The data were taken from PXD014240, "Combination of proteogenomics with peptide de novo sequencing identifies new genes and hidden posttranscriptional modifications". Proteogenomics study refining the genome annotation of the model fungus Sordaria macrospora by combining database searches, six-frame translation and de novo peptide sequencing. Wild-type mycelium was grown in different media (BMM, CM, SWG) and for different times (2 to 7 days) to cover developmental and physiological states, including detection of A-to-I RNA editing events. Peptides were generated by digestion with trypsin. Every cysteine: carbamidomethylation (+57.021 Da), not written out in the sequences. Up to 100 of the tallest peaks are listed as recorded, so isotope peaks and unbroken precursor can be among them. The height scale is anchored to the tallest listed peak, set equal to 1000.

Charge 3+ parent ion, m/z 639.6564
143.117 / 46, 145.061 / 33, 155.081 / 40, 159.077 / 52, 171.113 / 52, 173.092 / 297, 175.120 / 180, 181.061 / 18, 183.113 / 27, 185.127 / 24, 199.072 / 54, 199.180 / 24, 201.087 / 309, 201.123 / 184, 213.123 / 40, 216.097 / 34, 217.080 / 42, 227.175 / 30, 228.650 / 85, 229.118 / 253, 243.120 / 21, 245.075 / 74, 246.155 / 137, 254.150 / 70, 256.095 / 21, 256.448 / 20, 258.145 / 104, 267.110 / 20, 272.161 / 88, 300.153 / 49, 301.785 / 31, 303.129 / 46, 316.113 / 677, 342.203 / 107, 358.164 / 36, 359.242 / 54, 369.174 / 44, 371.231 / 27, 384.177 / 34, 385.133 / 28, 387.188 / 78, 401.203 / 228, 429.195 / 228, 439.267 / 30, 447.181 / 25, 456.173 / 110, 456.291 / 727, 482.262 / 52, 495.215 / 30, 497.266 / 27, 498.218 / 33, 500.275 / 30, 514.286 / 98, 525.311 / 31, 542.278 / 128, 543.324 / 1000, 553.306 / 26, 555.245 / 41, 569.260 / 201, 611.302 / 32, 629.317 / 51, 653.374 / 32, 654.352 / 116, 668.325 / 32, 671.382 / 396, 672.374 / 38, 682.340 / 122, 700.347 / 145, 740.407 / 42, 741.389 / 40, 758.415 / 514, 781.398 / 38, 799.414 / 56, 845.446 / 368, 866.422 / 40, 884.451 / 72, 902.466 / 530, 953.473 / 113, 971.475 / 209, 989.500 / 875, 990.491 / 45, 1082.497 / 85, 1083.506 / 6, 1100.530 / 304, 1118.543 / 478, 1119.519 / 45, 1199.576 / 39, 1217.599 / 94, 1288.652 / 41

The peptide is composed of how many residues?
Residues: 19.

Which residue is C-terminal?
That is arginine (R).

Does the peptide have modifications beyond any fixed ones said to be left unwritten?
No, none.

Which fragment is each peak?
- 175.12: y1
- 246.16: y2
- 359.24: y3
- 456.29: y4
- 228.65: y4²⁺
- 543.32: y5
- 272.16: y5²⁺
- 671.38: y6
- 758.42: y7
- 845.45: y8
- 902.47: y9
- 989.50: y10
- 1118.54: y11
- 1217.60: y12
- 1288.65: y13
- 201.09: b2
- 316.11: b3
- 429.20: b4
- 542.28: b5
- 629.32: b6
- 700.35: b7
- 799.41: b8
- 439.27: y4-NH3
- 525.31: y5-H2O
- 653.37: y6-H2O
- 654.35: y6-NH3
- 740.41: y7-H2O
- 741.39: y7-NH3
- 884.45: y9-H2O
- 1100.53: y11-H2O
- 611.30: b6-H2O
- 682.34: b7-H2O
- 781.40: b8-H2O
- 173.09: a2
- 401.20: a4
- 514.29: a5
- 143.12: int AV-CO
- 145.06: int SG
- 159.08: int SA
- 171.11: int AV
- 183.11: int LS-H2O
- 185.13: int LA
- 199.07: int ES-H2O
- 199.18: int LL-CO
- 201.12: int LS
- 216.10: int SQ
- 217.08: int ES
- 227.18: int LL
- 229.12: int DL
- 245.08: int ED
- 258.15: int SAV
- 300.15: int AVE
- 303.13: int SSQ
- 342.20: int DLL
- 371.23: int LSAV
- 387.19: int SAVE

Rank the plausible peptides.
AEDLLSAVESGSSQSPLAR, 99%

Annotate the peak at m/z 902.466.
mz=902.466; ion=y9; description=the last 9 residues (GSSQSPLAR), charge 1+

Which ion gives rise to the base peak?
At m/z 543.324: y5, corresponding to the last 5 residues (SPLAR), charge 1+.

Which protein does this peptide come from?
Suppressor of anucleate metulae protein B (SMACR_06115, A0A8S9A2U7), residues 403 to 421.